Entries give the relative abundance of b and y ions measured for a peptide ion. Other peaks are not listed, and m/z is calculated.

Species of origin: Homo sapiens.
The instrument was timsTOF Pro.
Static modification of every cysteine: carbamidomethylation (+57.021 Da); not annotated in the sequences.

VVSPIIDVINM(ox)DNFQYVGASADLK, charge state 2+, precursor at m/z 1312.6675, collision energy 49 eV
    260.197,54 = y2
    375.224,25 = y3
    446.261,100 = y4
    496.313,93 = b5
    533.293,59 = y5
    604.330,43 = y6
    609.397,62 = b6
    661.352,54 = y7
    724.424,49 = b7
    760.420,90 = y8
    823.492,63 = b8
    923.483,32 = y9
    936.576,42 = b9
    1050.619,30 = b10
    1051.542,39 = y10
    1198.610,41 = y11
    1312.653,52 = y12
    1312.682,46 = b12
    1427.680,18 = y13
    1573.793,20 = b14
    1688.758,19 = y15

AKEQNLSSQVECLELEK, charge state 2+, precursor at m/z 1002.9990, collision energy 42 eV
    329.182,46 = b3
    389.239,27 = y3
    457.241,100 = b4
    518.282,89 = y4
    571.283,53 = b5
    631.366,71 = y5
    684.367,57 = b6
    771.400,52 = b7
    791.397,32 = y6
    858.432,63 = b8
    1234.598,31 = y10
    1321.630,77 = y11

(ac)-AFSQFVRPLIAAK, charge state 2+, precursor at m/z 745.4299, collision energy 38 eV
    218.150,47 = y2
    261.123,50 = b2
    289.187,90 = y3
    348.155,75 = b3
    402.271,89 = y4
    476.214,45 = b4
    515.355,48 = y5
    612.408,84 = y6
    623.282,100 = b5
    722.351,62 = b6
    768.509,39 = y7
    867.577,73 = y8
    878.452,45 = b7
    1014.646,85 = y9
    1088.589,32 = b9
    1142.704,10 = y10
    1201.673,13 = b10
    1229.736,56 = y11
    1272.710,42 = b11
    1343.747,73 = b12

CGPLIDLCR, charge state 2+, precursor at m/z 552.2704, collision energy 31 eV
    315.112,37 = b3
    335.150,23 = y2
    448.234,48 = y3
    541.280,22 = b5
    563.261,63 = y4
    676.345,100 = y5
    789.429,25 = y6
    886.482,32 = y7
    943.503,10 = y8

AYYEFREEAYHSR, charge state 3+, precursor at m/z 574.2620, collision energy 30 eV
    235.108,23 = b2
    262.151,21 = y2
    281.640,31 = y4(2+)
    398.171,15 = b3
    399.210,25 = y3
    524.252,39 = y8(2+)
    544.738,26 = b8(2+)
    562.273,22 = y4
    580.256,32 = b9(2+)
    597.786,56 = y9(2+)
    633.310,12 = y5
    662.307,54 = y10(2+)
    674.282,10 = b5
    743.839,100 = y11(2+)
    762.353,27 = y6
    825.371,35 = y12(2+)
    891.396,17 = y7
    959.426,23 = b7

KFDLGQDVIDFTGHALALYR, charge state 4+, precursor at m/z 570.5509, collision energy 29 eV
    345.184,73 = b6(2+)
    402.698,54 = b7(2+)
    501.280,34 = y9(2+)
    504.282,27 = b4
    522.303,36 = y4
    561.303,9 = b5
    574.814,48 = y10(2+)
    632.328,34 = y11(2+)
    635.388,7 = y5
    688.870,100 = y12(2+)
    689.362,31 = b6
    706.425,23 = y6
    795.917,56 = y14(2+)
    804.389,56 = b7
    900.505,26 = y8
    903.457,39 = b8
    1001.553,33 = y9

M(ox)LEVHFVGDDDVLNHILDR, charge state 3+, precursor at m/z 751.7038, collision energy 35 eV
    261.127,34 = b2
    290.146,19 = y2
    384.212,42 = y6(2+)
    390.169,53 = b3
    403.230,76 = y3
    440.754,37 = y7(2+)
    489.238,22 = b4
    490.288,76 = y8(2+)
    516.314,92 = y4
    547.801,24 = y9(2+)
    605.315,35 = y10(2+)
    626.297,36 = b5
    637.772,48 = b11(2+)
    653.373,44 = y5
    687.306,18 = b12(2+)
    691.339,52 = y12(2+)
    740.873,20 = y13(2+)
    767.416,100 = y6
    773.365,24 = b6
    814.407,31 = y14(2+)
    869.399,14 = b15(2+)
    872.433,9 = b7
    880.500,23 = y7
    882.937,35 = y15(2+)
    929.455,21 = b8
    932.471,46 = y16(2+)
    979.568,31 = y8
    996.992,22 = y17(2+)
    1039.996,10 = b18(2+)
    1044.482,14 = b9
    1053.534,16 = y18(2+)
    1094.595,4 = y9
    1159.509,6 = b10
    1274.536,19 = b11
    1324.649,16 = y11
    1480.739,23 = y13
    1486.688,20 = b13

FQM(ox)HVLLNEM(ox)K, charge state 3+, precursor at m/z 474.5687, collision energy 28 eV
    276.134,51 = b2
    280.618,78 = b4(2+)
    294.148,99 = y2
    325.663,68 = y5(2+)
    330.152,100 = b5(2+)
    423.170,60 = b3
    423.191,42 = y3
    500.268,19 = y8(2+)
    537.234,42 = y4
    560.229,61 = b4
    650.318,40 = y5
    659.297,89 = b5
    763.402,77 = y6
    772.381,67 = b6
    885.465,34 = b7
    999.529,58 = y8

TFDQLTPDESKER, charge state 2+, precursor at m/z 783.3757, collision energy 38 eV
    249.123,24 = b2
    304.162,12 = y2
    364.150,26 = b3
    492.209,11 = b4
    519.289,20 = y4
    605.293,36 = b5
    648.331,26 = y5
    706.341,24 = b6
    763.358,5 = y6
    803.393,5 = b7
    860.411,100 = y7
    918.420,7 = b8
    961.458,52 = y8
    1074.543,14 = y9
    1202.601,13 = y10
    1317.628,8 = y11
    1391.633,4 = b12